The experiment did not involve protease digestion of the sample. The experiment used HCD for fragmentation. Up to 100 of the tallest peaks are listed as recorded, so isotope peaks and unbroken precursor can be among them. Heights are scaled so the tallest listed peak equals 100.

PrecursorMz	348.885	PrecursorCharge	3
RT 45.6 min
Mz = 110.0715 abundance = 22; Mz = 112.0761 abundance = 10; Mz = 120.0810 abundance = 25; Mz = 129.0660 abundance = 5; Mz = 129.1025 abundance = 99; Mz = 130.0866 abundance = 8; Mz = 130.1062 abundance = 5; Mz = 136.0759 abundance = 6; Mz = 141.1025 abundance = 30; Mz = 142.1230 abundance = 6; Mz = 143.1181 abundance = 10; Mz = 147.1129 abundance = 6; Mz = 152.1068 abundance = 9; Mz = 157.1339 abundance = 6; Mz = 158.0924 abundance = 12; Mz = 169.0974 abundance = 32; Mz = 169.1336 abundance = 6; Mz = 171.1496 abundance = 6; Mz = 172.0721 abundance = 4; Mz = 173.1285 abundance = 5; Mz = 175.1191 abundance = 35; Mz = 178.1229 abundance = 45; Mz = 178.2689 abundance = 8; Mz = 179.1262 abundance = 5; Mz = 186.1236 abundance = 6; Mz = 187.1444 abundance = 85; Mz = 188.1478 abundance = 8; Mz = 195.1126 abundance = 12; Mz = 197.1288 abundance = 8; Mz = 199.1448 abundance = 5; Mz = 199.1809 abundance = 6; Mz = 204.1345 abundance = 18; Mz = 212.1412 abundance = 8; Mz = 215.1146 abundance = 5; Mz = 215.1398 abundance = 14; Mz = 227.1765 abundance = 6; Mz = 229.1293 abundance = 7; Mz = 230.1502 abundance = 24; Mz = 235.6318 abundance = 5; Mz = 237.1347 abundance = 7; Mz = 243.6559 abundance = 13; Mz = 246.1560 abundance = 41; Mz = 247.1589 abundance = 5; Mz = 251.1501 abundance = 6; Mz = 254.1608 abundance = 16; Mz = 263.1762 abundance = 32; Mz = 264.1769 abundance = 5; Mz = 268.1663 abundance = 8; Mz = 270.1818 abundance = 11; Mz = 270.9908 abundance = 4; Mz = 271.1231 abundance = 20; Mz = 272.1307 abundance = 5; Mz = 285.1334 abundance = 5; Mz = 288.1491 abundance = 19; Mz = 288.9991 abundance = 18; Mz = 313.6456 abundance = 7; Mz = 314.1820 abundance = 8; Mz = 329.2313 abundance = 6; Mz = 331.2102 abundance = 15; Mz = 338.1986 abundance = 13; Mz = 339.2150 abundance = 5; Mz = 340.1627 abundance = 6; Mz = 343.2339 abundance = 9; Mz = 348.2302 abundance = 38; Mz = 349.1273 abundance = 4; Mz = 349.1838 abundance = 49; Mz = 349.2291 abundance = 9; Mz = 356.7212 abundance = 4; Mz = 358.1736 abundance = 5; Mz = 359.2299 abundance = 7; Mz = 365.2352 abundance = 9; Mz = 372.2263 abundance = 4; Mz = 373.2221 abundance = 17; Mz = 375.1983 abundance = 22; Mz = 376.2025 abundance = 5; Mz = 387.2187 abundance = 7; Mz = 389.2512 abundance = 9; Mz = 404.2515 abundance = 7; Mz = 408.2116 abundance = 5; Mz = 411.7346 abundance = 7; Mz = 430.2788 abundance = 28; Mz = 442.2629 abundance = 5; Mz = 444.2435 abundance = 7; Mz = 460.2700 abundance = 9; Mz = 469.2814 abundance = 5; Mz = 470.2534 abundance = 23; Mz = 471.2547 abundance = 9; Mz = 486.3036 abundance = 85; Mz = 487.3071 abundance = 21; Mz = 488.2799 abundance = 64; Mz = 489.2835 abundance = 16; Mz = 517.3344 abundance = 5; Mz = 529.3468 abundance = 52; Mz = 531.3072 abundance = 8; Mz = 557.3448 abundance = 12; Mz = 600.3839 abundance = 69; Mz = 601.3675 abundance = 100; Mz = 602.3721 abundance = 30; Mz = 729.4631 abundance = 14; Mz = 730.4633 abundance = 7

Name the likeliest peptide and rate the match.
TLTKIIEAR (0.99)

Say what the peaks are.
{"158.0924": "y1-NH3", "175.1191": "y1", "187.1444": "a2", "188.1478": "a2 13C", "197.1288": "b2-H2O", "215.1398": "b2", "229.1293": "y2-NH3", "246.1560": "y2", "247.1589": "y2 13C", "270.1818": "b5-H2O++", "343.2339": "int. LTK", "356.7212": "y6-NH3++", "358.1736": "y3-NH3", "365.2352": "y6++", "375.1983": "y3", "376.2025": "y3 13C", "488.2799": "y4", "489.2835": "y4 13C", "601.3675": "y5", "602.3721": "y5 13C", "729.4631": "y6", "730.4633": "y6 13C"}